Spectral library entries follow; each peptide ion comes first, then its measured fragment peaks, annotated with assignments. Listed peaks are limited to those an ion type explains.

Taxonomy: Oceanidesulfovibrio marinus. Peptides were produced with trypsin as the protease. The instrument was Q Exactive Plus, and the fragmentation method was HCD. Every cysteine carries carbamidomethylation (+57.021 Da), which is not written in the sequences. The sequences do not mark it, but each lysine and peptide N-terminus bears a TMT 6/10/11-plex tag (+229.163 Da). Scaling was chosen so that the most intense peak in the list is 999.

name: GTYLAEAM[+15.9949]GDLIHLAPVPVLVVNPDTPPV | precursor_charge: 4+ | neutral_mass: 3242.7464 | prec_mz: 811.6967
110.071 40 imm. H
195.113 32 PP internal
197.128 154 y2-H2O
199.107 17 TP internal
212.103 25 NP internal
213.087 82 PD internal
213.159 19 VL internal
214.118 19 VN internal
215.139 405 y2
217.082 40 DT internal
230.169 25 tag ion
286.139 25 GDL internal
294.181 22 y3-H2O
296.124 48 PDT-H2O internal
310.212 86 PVL internal
312.191 999 y3
314.134 172 PDT internal
322.187 21 HLA internal
393.249 19 PVPV internal
409.281 30 VPVL internal
413.239 36 y4
428.176 37 NPDT internal
508.350 18 PVLVV internal
607.308 20 y6-H2O
622.392 20 PVLVVN internal
625.319 39 y6
664.386 33 b4
735.424 31 b5
809.410 104 b13²⁺
864.467 24 b6
865.953 96 b14²⁺
901.471 297 b15²⁺
935.507 21 b7
999.532 294 b17²⁺
1097.593 133 b19²⁺
1154.134 68 b20²⁺
1203.664 31 b21²⁺
1310.229 17 b23²⁺
1310.730 32 b23²⁺+i
1480.759 33 b12
Confidence: 0.99

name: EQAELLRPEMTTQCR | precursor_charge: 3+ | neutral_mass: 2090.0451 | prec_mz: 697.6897
112.087 221 imm. R-NH3
133.043 115 imm. C(cam)
158.092 230 y1-NH3
175.119 999 y1
230.170 943 tag ion
318.122 251 y2-NH3
331.218 145 a1
359.212 252 b1
511.723 163 y8²⁺
535.313 742 b7²⁺
558.308 114 b3
581.259 152 y9-NH3²⁺
648.361 320 b9²⁺
665.302 135 y5
687.351 661 b4
691.685 149 p-H2O³⁺
692.017 278 p-NH3³⁺
702.856 502 y11²⁺
713.877 146 b10²⁺
796.343 252 y6
800.434 328 b5
814.929 151 b12²⁺
866.927 200 y14²⁺
878.957 228 b13²⁺
1022.438 700 y8
1052.592 130 b7-NH3
Confidence: 0.99

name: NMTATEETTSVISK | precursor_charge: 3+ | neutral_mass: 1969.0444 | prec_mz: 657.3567
102.055 182 imm. E
230.170 426 tag ion
342.129 61 TEE-H2O internal
360.139 69 TEE internal
376.275 633 y1
463.307 867 y2
576.302 94 b3
576.391 999 y3
647.337 220 b4
675.463 163 y4
730.375 59 b5-H2O
748.384 203 b5
762.491 166 y5
863.540 43 y6
877.428 256 b6
1006.470 239 b7
1107.514 52 b8
1277.585 98 b10-H2O
Confidence: 0.99

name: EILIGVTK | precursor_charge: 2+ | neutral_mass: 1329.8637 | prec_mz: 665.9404
102.055 109 imm. E
230.170 849 tag ion
331.217 145 a1
359.212 511 b1
376.275 963 y1
444.301 109 a2
472.296 347 b2
477.323 999 y2
576.393 87 y3
585.381 458 b3
633.413 557 y4
656.933 73 p-H2O²⁺
698.466 271 b4
859.581 201 y6
972.668 122 y7
Confidence: 0.99

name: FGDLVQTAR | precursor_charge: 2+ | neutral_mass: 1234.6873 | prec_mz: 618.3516
101.071 123 imm. Q
112.087 71 imm. R-NH3
120.081 105 imm. F
158.092 190 y1-NH3
175.119 889 y1
229.129 118 y2-NH3
230.170 999 tag ion
330.176 64 y3-NH3
349.241 89 a1
377.237 122 b1
549.286 530 b3
609.344 154 p-H2O²⁺
662.371 236 b4
687.413 434 y6
761.440 301 b5
859.466 134 y8
889.500 117 b6
990.544 72 b7
Confidence: 0.99